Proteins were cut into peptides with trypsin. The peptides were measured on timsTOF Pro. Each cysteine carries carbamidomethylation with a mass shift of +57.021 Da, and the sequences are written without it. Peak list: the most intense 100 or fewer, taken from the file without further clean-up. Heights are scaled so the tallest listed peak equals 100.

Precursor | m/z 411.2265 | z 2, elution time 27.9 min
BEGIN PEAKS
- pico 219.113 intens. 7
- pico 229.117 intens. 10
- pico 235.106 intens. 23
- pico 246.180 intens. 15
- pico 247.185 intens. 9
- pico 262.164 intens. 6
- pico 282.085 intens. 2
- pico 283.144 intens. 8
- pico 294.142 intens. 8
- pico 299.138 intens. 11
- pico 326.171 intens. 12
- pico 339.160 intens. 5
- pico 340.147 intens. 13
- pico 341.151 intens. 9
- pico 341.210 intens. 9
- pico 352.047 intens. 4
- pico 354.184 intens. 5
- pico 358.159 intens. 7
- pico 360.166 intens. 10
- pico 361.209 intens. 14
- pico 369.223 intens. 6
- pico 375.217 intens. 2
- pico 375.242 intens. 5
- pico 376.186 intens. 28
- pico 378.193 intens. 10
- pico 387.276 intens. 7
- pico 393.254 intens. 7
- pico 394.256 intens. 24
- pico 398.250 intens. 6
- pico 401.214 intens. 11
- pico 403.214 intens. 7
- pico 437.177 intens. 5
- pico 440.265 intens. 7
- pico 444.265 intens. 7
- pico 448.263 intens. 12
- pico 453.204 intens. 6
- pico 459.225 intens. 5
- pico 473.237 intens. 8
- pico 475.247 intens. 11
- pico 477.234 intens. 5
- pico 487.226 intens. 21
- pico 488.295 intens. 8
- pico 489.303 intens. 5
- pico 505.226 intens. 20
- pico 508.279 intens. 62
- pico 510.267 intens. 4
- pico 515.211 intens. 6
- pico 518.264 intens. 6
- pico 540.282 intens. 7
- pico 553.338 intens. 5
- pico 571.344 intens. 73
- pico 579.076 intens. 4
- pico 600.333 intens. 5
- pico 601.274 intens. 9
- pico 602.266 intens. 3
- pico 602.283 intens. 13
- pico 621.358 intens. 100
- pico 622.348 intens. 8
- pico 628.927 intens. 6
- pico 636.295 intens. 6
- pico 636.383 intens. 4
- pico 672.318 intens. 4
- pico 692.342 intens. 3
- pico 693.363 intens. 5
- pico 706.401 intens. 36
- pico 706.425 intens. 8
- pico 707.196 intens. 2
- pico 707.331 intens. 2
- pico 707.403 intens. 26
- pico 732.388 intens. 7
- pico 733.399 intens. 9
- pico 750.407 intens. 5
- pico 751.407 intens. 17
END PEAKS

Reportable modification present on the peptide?
No, none.

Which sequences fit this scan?
AELDFVK
Chance of being right: 0.99

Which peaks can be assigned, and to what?
mz,ion
246.18,y(2)+
375.24,y(3)-H2O+
376.19,int(LDF)
393.25,y(3)+
508.28,y(4)+
621.36,y(5)+
732.39,y(6)-H2O+
750.41,y(6)+

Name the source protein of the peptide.
Pyruvate, phosphate dikinase (ppdK, Q57EM2), residues 725 to 731.

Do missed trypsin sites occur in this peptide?
It has none.

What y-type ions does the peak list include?
y2, y3, y4, y5 and y6.

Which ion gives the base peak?
Peak at m/z 621.358, assigned y(5)+: the last 5 residues (LDFVK), charge 1+.